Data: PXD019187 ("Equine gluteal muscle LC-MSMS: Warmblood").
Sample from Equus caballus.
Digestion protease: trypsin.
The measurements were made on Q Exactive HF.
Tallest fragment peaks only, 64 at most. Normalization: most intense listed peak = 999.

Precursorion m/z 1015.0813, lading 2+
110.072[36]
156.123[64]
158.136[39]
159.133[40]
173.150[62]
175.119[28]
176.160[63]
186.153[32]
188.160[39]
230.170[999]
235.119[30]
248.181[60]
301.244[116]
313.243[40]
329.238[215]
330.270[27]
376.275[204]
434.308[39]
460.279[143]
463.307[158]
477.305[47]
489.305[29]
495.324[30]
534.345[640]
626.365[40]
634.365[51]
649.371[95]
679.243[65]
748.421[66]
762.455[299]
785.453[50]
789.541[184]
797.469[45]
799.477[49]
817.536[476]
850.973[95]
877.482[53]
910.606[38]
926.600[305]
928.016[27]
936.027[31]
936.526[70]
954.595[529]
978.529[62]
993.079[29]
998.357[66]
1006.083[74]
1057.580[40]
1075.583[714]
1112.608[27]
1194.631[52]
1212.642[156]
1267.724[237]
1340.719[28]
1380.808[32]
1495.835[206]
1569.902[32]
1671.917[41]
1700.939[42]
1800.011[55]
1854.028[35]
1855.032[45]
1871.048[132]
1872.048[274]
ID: (tmt)-VMK(tmt)HPTDLDASK(tmt)
Probability: 99%
Molecular formula: C81[13C]12H156N19[15N]3O25S | Calculated mass: 2028.1646 Da | Explained intensity: 80% | Bonds covered: 11 of 11 | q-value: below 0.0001 | From protein: Creatine kinase S-type, mitochondrial (CKMT2, F6X8T2) | Position in protein: 286-297 | Measured neutral mass: 2028.148 Da
Fragment assignments: 230.170 = whole tag | 1075.583 = y8 | 534.345 = y3 | 954.595 = b4 | 817.536 = b3 | 926.600 = a4 | 762.455 = y5 | 1267.724 = b7 | 329.238 = b1 | 1495.835 = b9 | 376.275 = y1 | 789.541 = a3 | 463.307 = y2 | 1212.642 = y9 | 460.279 = b2 | 301.244 = a1 | 649.371 = y4 | 850.973 = y11^2+ | 1006.083 = prec-H2O^2+ | 748.421 = b9^2+ | 978.529 = y7 | 877.482 = y6 | 1194.631 = y9-H2O | 634.365 = b7^2+ | 785.453 = y10^2+ | 1700.939 = y11 | 1057.580 = y8-H2O | 626.365 = internal MK(tmt)H | 110.072 = imm. H | 1380.808 = b8 | 1569.902 = y10 | 235.119 = internal HP | 495.324 = internal K(tmt)H | 489.305 = internal MK(tmt)